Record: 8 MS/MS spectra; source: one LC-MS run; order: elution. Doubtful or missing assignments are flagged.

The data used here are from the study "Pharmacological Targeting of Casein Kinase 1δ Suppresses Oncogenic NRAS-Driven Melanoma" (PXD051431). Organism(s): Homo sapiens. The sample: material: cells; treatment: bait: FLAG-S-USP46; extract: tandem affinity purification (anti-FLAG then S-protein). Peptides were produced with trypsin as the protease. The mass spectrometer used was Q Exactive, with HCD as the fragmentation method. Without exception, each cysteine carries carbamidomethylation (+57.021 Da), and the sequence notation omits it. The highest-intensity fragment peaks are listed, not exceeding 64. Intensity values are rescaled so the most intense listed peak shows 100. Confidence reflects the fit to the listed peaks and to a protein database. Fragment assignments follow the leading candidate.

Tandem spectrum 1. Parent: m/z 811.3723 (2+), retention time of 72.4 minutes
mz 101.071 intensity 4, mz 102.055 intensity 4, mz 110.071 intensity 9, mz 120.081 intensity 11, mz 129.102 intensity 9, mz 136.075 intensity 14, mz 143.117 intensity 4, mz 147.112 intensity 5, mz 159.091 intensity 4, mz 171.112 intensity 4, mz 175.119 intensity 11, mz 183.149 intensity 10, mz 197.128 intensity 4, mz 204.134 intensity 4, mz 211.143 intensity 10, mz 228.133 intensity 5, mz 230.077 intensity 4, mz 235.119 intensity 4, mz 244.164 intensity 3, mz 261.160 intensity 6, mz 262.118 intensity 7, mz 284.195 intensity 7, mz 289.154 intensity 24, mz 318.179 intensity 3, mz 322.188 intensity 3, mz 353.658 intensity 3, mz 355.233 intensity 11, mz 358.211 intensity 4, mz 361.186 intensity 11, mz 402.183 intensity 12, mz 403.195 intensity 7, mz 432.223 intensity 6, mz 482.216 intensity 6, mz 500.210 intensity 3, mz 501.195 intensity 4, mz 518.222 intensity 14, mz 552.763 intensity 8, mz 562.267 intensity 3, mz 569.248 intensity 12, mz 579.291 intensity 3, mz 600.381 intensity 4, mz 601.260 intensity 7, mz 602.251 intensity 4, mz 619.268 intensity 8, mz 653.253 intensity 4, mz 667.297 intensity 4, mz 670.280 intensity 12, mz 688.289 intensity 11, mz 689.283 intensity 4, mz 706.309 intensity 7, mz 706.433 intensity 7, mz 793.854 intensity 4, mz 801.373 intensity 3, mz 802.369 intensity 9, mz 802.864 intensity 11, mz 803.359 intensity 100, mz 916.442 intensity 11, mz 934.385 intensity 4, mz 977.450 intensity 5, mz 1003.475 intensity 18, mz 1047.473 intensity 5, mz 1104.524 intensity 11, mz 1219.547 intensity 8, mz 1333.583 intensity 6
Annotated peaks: 175.12 y1+; 322.19 y2+; 482.22 y3+; 569.25 y4+; 803.36 y6+; 402.18 y6++; 1003.48 y8+; 1104.52 y9+; 552.76 y9++; 1219.55 y10+; 1333.58 y11+; 667.30 y11++; 289.15 b2+; 403.20 b3+; 518.22 b4+; 619.27 b5+; 706.31 b6+; 916.44 b8+; 500.21 b4-H2O+; 501.20 b4-NH3+; 601.26 b5-H2O+; 688.29 b6-H2O+; 689.28 b6-NH3+; 801.37 b7-H2O+; 261.16 a2+; 802.37 precursor-H2O++; 802.86 precursor-NH3++; 183.15 internal-LP-CO; 211.14 internal-LP; 228.13 internal-LN; 230.08 internal-ND; 235.12 internal-PH; 110.07 H immonium; 120.08 F immonium
Match: (fo)-FLNDTSLPHSCFR, 0.80

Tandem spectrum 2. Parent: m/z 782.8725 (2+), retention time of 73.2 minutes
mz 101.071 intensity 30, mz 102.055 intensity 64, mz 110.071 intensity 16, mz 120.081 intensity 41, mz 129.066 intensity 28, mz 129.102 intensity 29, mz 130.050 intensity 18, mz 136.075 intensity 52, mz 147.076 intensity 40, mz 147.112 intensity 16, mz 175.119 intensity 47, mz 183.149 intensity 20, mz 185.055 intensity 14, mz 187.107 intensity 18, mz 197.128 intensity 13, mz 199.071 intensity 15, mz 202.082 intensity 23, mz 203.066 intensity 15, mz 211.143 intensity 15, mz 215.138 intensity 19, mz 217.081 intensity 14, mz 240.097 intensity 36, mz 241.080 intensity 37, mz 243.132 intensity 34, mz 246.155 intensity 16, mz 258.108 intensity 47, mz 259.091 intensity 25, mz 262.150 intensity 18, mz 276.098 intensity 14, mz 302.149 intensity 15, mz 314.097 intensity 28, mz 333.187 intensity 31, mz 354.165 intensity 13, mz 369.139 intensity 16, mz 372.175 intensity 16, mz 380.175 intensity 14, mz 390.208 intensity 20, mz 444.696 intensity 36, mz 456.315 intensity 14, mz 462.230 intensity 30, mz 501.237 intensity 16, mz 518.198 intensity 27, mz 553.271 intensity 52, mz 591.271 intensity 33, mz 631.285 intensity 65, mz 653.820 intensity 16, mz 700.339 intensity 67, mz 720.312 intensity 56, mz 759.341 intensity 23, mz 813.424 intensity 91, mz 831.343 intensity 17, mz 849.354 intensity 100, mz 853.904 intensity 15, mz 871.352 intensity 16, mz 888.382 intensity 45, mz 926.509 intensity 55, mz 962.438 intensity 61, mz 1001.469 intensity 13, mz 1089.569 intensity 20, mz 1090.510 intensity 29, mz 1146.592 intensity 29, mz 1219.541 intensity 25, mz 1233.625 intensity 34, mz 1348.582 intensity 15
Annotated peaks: 175.12 y1+; 262.15 y2+; 390.21 y3+; 553.27 y4+; 700.34 y5+; 813.42 y6+; 926.51 y7+; 1089.57 y8+; 1146.59 y9+; 1233.63 y10+; 203.07 b2+; 185.06 b2-H2O+; 314.10 b3-H2O+; 101.07 Q immonium; 102.06 E immonium; 120.08 F immonium; 136.08 Y immonium
Match: N(deam)SESGYILFYQSR, 0.90; or NSESGYILFYQSR selected as M+1, 0.10
The extra dalton could be deamidation or an isotope peak.
Mass error: +6.3 ppm
Cleavages seen: 11 of 12
Residues the ladder does not order: N1-S2

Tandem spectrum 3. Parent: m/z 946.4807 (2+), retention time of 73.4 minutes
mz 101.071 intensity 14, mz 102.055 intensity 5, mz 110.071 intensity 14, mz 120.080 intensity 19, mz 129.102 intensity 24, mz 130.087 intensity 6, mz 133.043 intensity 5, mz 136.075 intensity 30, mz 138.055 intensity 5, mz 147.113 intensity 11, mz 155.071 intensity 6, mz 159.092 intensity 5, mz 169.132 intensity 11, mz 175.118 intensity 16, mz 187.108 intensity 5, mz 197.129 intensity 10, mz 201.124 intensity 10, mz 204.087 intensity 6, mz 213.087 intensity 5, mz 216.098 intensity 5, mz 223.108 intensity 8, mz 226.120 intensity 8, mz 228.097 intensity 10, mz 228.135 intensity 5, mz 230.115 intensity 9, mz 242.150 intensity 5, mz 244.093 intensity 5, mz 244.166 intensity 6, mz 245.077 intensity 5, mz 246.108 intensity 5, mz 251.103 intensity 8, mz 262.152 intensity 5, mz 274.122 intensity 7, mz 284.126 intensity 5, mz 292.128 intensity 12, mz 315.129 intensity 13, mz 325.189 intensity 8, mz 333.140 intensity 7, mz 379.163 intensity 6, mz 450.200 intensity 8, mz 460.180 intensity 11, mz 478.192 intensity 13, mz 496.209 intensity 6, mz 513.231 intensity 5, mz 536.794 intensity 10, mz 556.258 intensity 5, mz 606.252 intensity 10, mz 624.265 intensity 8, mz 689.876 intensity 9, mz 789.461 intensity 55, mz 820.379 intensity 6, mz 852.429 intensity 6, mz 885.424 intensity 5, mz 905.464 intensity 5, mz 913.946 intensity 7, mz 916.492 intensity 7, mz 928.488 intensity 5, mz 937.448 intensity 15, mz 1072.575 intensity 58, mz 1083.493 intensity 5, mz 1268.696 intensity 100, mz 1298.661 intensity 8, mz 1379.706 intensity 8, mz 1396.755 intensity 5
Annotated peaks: 175.12 y1+; 262.15 y2+; 789.46 y7+; 1072.58 y10+; 536.79 y10++; 1268.70 y12+; 1396.76 y13+; 246.11 b3+; 333.14 b4+; 496.21 b5+; 624.27 b6+; 820.38 b8+; 689.88 y13-H2O++; 228.10 b3-H2O+; 315.13 b4-H2O+; 478.19 b5-H2O+; 606.25 b6-H2O+; 169.13 internal-PV-CO; 187.11 internal-VS; 197.13 internal-PV; 213.09 internal-DP; 223.11 internal-SY-CO; 226.12 internal-QP; 251.10 internal-SY; 284.13 internal-PAD; 292.13 internal-YQ; 325.19 internal-QPV; 379.16 internal-SYQ; 450.20 internal-ASYQ; 101.07 Q immonium; 120.08 F immonium; 136.08 Y immonium
Match: SSASYQPVPADPFAIVSR, 0.90
Mass error: -0.4 ppm
Cleavages seen: 8 of 17
Termini: one end was not made by the enzyme
Residues the ladder does not order: S1-A3, P7-V8, P9-D11, P12-V16

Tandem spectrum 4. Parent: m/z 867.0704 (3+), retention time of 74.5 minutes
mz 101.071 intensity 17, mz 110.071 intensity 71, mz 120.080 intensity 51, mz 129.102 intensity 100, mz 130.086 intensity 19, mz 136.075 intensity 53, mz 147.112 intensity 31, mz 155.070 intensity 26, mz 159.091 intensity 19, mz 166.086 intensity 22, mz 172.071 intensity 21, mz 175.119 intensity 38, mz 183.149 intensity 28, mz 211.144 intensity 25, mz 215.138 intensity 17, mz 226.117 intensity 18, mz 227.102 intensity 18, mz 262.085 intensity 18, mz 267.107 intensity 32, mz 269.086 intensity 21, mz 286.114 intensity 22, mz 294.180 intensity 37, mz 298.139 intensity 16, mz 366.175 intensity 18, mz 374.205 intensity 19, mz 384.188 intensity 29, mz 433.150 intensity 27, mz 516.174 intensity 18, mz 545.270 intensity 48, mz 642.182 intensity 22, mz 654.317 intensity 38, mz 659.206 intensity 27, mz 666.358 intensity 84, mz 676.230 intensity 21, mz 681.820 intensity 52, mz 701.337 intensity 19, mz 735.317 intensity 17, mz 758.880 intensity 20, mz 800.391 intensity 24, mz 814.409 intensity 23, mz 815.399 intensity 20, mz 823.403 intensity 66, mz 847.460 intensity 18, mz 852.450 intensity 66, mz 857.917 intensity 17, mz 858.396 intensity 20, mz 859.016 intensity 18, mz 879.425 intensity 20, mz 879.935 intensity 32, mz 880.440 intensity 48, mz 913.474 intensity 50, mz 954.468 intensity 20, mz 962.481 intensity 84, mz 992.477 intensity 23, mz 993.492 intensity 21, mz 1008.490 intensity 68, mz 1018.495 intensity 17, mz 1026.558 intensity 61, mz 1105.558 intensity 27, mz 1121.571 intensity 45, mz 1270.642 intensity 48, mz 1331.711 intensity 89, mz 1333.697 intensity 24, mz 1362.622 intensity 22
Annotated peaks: 166.09 y1+; 545.27 y4+; 1270.64 y10+; 962.48 y16++; 172.07 b2+; 286.11 b3+; 433.15 b4+; 676.23 b6+; 1018.50 y17-NH3++; 269.09 b3-NH3+; 659.21 b6-NH3+; 298.14 internal-EPA; 366.18 internal-VHE; 654.32 internal-PAENNK; 110.07 H immonium; 120.08 F immonium; 159.09 W immonium
Match: NGNM(ox)NEPAENNKPELTWVHEIF, 0.90
Mass error: +3.3 ppm
Cleavages seen: 7 of 21
Termini: one end was not made by the enzyme
Residues the ladder does not order: N1-G2, N5-E6, P7-K12, P13-V18, H19-I21

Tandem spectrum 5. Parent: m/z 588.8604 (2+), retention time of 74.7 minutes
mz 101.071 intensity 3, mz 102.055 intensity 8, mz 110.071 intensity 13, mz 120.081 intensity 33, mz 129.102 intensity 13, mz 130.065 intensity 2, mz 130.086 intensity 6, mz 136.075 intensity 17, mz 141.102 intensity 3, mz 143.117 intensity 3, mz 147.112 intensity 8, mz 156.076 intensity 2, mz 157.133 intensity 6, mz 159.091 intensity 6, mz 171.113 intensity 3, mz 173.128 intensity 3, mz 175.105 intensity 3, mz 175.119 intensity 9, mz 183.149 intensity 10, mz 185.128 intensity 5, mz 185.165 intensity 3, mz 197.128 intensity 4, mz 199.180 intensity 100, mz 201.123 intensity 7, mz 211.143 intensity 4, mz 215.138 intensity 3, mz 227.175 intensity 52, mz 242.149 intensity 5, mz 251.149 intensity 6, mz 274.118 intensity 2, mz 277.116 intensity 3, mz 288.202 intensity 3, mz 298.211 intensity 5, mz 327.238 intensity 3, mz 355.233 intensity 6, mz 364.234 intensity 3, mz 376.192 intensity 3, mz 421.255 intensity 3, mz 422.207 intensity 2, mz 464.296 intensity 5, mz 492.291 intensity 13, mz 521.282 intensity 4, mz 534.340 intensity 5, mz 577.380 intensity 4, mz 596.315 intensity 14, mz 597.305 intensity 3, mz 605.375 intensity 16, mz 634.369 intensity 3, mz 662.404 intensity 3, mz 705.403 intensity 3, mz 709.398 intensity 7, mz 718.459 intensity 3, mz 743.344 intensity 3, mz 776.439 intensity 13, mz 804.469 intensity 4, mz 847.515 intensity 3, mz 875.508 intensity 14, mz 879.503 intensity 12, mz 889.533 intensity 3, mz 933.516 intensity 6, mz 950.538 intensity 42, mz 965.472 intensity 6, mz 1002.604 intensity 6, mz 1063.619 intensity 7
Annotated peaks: 175.11 y2+; 596.32 y6+; 709.40 y7+; 879.50 y9+; 950.54 y10+; 1063.62 y11+; 227.18 b2+; 298.21 b3+; 355.23 b4+; 718.46 b7+; 1002.60 b10+; 933.52 y10-NH3+; 199.18 a2+; 327.24 a4+; 143.12 internal-GI-CO; 157.13 internal-LA-CO; 171.11 internal-GI; 185.13 internal-LA; 242.15 internal-LAG; 251.15 internal-LH; 364.23 internal-ILH; 421.26 internal-GILH; 110.07 H immonium
Match: ILAGILHLGNVG, 0.99
Mass error: +3.1 ppm
Cleavages seen: 8 of 11
Termini: one end was not made by the enzyme
Residues the ladder does not order: L8-N10, V11-G12

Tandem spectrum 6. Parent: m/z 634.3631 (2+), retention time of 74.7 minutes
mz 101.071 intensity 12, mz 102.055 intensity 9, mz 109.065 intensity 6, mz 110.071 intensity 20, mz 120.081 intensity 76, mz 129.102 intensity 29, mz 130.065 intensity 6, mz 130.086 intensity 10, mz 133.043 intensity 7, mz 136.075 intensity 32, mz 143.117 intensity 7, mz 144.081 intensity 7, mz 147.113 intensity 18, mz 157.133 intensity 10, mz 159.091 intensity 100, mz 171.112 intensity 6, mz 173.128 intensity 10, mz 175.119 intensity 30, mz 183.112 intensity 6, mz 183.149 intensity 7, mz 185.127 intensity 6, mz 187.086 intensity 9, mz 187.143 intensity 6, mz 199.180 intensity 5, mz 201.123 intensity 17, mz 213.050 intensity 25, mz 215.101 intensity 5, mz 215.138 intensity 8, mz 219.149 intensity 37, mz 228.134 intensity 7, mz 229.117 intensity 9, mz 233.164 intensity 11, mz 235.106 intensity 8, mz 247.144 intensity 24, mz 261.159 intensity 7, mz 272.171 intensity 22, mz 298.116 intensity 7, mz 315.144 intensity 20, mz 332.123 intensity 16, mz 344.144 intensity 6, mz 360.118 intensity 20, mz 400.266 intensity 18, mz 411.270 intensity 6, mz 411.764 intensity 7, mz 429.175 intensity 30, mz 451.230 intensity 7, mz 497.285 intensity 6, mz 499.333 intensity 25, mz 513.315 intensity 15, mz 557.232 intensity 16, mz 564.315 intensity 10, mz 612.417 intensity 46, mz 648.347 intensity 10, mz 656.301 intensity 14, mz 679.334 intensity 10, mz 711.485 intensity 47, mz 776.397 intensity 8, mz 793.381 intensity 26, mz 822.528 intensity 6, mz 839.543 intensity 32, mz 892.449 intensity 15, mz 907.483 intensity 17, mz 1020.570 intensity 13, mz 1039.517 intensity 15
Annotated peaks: 175.12 y1+; 272.17 y2+; 400.27 y3+; 499.33 y4+; 612.42 y5+; 711.49 y6+; 839.54 y7+; 513.32 y8++; 429.18 b3+; 557.23 b4+; 656.30 b5+; 411.76 y7-NH3++; 215.10 a2+; 101.07 Q immonium; 159.09 W immonium
Match: (fo)-DVWQVIVKPR, 0.85
Mass error: +2.5 ppm
Cleavages seen: 8 of 9
Residues the ladder does not order: D1-V2

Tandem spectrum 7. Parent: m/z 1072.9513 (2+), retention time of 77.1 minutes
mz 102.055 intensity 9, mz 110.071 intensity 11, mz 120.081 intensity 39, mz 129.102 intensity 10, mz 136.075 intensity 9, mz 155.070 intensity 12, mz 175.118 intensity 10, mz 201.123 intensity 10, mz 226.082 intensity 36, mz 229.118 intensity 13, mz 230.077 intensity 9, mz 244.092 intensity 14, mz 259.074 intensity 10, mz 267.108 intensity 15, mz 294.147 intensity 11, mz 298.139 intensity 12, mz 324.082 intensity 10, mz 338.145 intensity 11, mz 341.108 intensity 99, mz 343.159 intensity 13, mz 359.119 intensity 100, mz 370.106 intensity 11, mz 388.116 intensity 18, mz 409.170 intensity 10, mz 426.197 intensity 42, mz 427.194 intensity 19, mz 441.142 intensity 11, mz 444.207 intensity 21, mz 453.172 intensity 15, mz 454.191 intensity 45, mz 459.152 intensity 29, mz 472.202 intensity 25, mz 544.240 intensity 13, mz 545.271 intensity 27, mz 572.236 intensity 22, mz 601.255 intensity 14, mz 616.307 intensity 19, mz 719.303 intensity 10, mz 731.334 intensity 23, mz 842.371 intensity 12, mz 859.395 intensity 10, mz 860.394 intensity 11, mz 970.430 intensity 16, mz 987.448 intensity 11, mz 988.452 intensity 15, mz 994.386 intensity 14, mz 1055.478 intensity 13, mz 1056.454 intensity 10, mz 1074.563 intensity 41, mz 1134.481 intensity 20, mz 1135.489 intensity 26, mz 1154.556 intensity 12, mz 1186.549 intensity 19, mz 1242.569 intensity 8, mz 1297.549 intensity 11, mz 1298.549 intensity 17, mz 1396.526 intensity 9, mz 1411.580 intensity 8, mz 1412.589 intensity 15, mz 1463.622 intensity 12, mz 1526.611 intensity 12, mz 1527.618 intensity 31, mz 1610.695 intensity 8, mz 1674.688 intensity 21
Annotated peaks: 545.27 y4+; 616.31 y5+; 731.33 y6+; 859.40 y7+; 987.45 y8+; 1134.48 y9+; 1297.55 y10+; 1411.58 y11+; 1526.61 y12+; 244.09 b2+; 359.12 b3+; 472.20 b4+; 842.37 y7-NH3+; 970.43 y8-NH3+; 226.08 b2-H2O+; 341.11 b3-H2O+; 454.19 b4-H2O+; 601.26 b5-H2O+; 102.06 a1+; 444.21 a4+; 201.12 internal-DL-CO; 229.12 internal-DL; 230.08 internal-ND; 267.11 internal-HE; 338.15 internal-AHE; 343.16 internal-NDL; 453.17 internal-DAHE; 110.07 H immonium; 120.08 F immonium; 136.08 Y immonium; 860.39 y7+ iso1; 1135.49 y9+ iso1; 1298.55 y10+ iso1
Match: ENDLFDNYM(ox)QQDAHEFL, 0.99
Mass error: +4.1 ppm
Cleavages seen: 12 of 16
Termini: one end was not made by the enzyme
Residues the ladder does not order: E1-N2, H14-L17

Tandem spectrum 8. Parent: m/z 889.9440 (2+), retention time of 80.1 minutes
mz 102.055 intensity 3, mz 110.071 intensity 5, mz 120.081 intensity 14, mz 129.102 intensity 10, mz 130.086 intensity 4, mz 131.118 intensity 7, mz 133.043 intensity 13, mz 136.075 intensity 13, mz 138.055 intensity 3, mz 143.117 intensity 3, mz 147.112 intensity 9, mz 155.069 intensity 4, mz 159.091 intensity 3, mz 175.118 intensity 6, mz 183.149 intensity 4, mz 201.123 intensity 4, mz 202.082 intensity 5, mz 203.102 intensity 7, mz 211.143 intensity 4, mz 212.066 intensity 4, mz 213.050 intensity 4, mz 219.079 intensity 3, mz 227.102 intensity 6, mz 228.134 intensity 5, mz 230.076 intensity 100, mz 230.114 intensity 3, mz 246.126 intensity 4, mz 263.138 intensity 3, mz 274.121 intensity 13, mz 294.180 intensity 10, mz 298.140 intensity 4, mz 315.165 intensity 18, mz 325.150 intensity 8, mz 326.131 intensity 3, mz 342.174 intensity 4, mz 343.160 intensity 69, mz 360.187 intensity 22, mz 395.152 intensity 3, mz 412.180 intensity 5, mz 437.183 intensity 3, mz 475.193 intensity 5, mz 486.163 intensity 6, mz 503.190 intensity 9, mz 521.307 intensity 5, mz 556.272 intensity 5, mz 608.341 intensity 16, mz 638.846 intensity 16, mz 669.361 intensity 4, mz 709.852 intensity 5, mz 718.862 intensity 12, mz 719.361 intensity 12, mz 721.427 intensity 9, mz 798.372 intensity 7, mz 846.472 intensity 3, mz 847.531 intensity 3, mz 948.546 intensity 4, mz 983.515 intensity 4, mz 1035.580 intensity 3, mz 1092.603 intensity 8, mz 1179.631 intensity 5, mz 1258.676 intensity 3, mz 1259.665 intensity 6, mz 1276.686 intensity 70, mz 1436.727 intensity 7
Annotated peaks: 147.11 y1+; 294.18 y2+; 521.31 y4+; 608.34 y5+; 721.43 y6+; 948.55 y8+; 1035.58 y9+; 1092.60 y10+; 1179.63 y11+; 1276.69 y12+; 638.85 y12++; 1436.73 y13+; 718.86 y13++; 230.08 b2+; 343.16 b3+; 503.19 b4+; 129.10 y1-H2O+; 130.09 y1-NH3+; 1258.68 y12-H2O+; 1259.67 y12-NH3+; 709.85 y13-H2O++; 212.07 b2-H2O+; 213.05 b2-NH3+; 325.15 b3-H2O+; 326.13 b3-NH3+; 486.16 b4-NH3+; 202.08 a2+; 315.17 a3+; 475.19 a4+; 201.12 internal-IS; 228.13 internal-NI; 246.13 internal-LC-CO; 274.12 internal-LC; 556.27 internal-PSGSNI; 120.08 F immonium; 133.04 C(cam) immonium; 719.36 y13++ iso1
Match: NN(deam)LCPSGSNIISNLFK, 0.80; or N(deam)NLCPSGSNIISNLFK, 0.15
The doubt is over which residue is modified.